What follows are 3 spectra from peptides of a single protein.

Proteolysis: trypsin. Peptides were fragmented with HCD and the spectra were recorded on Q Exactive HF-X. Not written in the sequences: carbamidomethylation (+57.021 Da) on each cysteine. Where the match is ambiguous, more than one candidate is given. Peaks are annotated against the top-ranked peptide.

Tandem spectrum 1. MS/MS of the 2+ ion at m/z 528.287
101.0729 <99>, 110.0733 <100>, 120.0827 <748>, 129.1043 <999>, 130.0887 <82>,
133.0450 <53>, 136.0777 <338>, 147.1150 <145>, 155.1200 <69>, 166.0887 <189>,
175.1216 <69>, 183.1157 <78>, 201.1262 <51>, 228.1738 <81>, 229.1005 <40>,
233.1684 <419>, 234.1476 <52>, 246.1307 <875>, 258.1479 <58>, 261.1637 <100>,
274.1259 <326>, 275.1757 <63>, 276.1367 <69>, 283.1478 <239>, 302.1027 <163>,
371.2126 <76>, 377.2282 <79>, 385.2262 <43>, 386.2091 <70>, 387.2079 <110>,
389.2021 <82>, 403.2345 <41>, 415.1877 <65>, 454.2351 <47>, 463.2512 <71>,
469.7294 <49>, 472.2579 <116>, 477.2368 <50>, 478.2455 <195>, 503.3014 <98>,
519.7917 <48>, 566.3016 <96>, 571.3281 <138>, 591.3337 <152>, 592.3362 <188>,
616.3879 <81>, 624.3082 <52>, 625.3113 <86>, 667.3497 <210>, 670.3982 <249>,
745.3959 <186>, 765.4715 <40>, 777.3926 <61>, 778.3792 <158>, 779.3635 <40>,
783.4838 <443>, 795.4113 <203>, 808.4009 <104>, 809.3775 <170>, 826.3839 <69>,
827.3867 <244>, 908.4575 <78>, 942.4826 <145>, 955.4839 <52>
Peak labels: 147.1150 (y1), 275.1757 (y2), 403.2345 (y3), 566.3016 (y4), 667.3497 (y5), 795.4113 (y6), 942.4826 (y7), 261.1637 (b2), 129.1043 (y1-H2O), 130.0887 (y1-NH3), 258.1479 (y2-NH3), 385.2262 (y3-H2O), 386.2091 (y3-NH3), 778.3792 (y6-NH3), 389.2021 (y6-H2O^2), 371.2126 (b3-H2O), 472.2579 (b4-H2O), 233.1684 (a2), 101.0729 (imm. Q), 120.0827 (imm. F), 136.0777 (imm. Y)
ID: IFQTYQQK
ID confidence: high, 99%
Alternative assignments: n/a

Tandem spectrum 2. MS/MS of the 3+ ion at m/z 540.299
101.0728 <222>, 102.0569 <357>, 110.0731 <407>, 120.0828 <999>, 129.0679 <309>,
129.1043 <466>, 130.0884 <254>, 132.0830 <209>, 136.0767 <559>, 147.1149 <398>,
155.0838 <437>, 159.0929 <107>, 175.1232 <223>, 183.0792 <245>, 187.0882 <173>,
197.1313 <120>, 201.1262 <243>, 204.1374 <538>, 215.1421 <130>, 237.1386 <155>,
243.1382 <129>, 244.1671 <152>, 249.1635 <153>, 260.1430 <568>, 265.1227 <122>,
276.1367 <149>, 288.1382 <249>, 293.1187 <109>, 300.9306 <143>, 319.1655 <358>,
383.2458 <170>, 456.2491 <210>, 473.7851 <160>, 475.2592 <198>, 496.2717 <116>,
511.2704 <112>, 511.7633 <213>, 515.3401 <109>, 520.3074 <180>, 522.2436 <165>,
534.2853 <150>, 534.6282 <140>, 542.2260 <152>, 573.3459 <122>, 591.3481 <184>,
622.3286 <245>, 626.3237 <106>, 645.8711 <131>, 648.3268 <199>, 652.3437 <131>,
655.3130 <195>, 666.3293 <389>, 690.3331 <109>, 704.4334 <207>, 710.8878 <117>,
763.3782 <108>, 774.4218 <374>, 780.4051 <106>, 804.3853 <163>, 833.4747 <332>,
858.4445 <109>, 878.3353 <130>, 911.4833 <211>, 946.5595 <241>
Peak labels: 147.1149 (y1), 383.2458 (y3), 520.3074 (y4), 591.3481 (y5), 704.4334 (y6), 833.4747 (y7), 946.5595 (y8), 473.7851 (y8^2), 645.8711 (y12^2), 129.1043 (y1-H2O), 130.0884 (y1-NH3), 183.0792 (b2-NH3), 542.2260 (b6-H2O), 655.3130 (b7-H2O), 101.0728 (a1), 102.0569 (imm. E), 110.0731 (imm. H)
ID: QAEGSSIIELAHHVK
ID confidence: high, 99%
Alternative assignments: n/a

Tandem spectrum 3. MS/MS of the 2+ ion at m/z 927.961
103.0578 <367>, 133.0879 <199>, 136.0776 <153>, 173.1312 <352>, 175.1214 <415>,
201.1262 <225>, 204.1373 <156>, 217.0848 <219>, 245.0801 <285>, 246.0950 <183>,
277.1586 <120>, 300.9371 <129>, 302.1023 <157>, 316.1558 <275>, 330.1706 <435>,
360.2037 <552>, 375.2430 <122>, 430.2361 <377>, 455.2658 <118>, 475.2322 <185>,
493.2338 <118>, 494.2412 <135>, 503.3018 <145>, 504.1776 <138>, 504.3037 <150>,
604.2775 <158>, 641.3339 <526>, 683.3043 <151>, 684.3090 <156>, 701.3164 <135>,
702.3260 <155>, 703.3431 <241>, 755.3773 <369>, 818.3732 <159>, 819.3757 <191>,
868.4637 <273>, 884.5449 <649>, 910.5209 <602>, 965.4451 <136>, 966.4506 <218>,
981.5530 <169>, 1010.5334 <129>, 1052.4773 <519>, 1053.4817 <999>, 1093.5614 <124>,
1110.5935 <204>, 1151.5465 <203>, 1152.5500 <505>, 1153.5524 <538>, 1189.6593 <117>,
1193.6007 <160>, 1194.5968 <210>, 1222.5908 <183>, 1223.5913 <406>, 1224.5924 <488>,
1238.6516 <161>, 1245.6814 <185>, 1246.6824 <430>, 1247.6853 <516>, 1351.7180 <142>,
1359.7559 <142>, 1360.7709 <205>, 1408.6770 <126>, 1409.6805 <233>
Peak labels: 204.1373 (y2), 430.2361 (y4), 641.3339 (y6), 755.3773 (y7), 868.4637 (y8), 981.5530 (y9), 1110.5935 (y10), 1238.6516 (y11), 246.0950 (b2), 504.1776 (b4), 316.1558 (y3-NH3), 1093.5614 (y10-NH3)
ID: MNEELQEILNPNPEGK
ID confidence: high, 99%
Alternative assignments: n/a
Further peaks fit a co-eluting peptide: SLDEGQAVSFDVEDGQR, charge 2, m/z 926.43; its peaks: 175.1214 (y1), 201.1262 (b2), 360.2037 (y3), 475.2322 (y4), 604.2775 (y5), 701.3164 (b7), 703.3431 (y6), 818.3732 (y7), 965.4451 (y8), 1052.4773 (y9), 1151.5465 (y10), 1222.5908 (y11)

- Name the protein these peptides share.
  ATP-dependent RecD2 DNA helicase (recD2, A0A1D2LFR3, Brochothrix thermosphacta).

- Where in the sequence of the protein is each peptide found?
  IFQTYQQK (182-189), QAEGSSIIELAHHVK (518-532), MNEELQEILNPNPEGK (594-609).

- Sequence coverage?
  A total of 39 of 792 residues (5%).